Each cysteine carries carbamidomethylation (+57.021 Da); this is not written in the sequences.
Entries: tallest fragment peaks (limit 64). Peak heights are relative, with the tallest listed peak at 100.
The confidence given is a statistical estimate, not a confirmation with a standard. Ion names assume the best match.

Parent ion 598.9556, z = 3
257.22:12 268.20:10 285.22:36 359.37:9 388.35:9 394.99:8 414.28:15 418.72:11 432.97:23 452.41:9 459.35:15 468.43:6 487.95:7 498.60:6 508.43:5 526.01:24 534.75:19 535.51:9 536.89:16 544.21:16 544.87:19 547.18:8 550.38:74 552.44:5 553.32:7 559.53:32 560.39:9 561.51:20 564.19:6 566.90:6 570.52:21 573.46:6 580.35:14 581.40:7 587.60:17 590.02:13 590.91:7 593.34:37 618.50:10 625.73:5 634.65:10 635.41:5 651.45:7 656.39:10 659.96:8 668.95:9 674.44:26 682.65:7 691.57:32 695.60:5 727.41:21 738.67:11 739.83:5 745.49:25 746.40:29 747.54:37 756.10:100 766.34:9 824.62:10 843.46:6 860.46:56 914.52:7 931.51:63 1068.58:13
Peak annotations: y_4 (388.35), y_5 +A (459.35), y_6 +T (560.39), y_7 +N (674.44), y_8 +A (745.49), y_9 +D (860.46), y_10 +A (931.51), y_11 +H (1068.58), y_11++ (534.75), y_12++ +A (570.52), y_14++ +LE (691.57), y_15++ +E (756.10), y_16++ +H (824.62), y_16+++ (550.38), b_2 +FH (285.22), b_3 +E (414.28), b_5 +LE (656.39), b_6 +A (727.41), b_7++ +H (432.97), b_8++ +A (468.43), b_11++ +DAN (618.50), b_12++ +T (668.95), y_9-NH3 (843.46), y_10-NH3 (914.52), b_10-H2O++ (552.44), b_12-H2O++ (659.96), a_2 (257.22), b_9++ or y_11-H2O++ (526.01), b_10++ or y_12-H2O++ (561.51), p-H2O+++ (593.34)
Proposed sequence: FHELEAHADANTAAAAR
Estimated probability: 0.99
Error: +0.3 ppm
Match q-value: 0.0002

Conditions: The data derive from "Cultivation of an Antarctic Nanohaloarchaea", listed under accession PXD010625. Sample conditions: run type: fraction series; organism: Candidatus Nanohaloarchaeum antarcticus with Halorubrum lacusprofundi (enrichment co-culture); material: cells (whole cell protein extract); extract: SDS-PAGE gel slice, in-gel trypsin digest; fraction: gel slice 52-95 kDa. Digestion: trypsin. The instrument used was Orbitrap Fusion Lumos. Fragment m/z values are accurate only to about 0.5.